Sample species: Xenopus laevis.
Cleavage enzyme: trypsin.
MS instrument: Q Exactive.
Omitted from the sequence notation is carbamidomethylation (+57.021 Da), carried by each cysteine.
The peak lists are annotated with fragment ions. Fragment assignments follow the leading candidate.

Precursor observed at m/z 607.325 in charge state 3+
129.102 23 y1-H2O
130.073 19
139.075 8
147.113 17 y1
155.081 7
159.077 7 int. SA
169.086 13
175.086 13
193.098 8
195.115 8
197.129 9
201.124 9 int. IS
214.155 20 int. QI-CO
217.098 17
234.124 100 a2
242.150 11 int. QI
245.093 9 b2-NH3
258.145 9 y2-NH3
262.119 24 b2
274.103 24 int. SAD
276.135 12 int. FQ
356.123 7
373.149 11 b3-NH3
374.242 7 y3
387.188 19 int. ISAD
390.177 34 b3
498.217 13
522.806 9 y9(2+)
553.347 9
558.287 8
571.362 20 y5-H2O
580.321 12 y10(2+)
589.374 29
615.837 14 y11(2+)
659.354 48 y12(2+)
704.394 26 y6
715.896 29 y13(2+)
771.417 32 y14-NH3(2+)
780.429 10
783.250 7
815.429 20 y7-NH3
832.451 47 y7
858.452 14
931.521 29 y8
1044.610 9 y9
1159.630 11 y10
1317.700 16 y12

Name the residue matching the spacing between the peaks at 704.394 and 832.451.
The distance between the peaks is 128.057, which fits the residue mass of glutamine (Q), 128.059.

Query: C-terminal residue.
Lysine, symbol K.

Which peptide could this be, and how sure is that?
NFQISADLVQDSKVQK (confidence 0.99)

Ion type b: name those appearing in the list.
b2 and b3.

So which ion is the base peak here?
Ion a2 is the peak at m/z 234.124: the first 2 residues (NF), charge 1+, minus CO.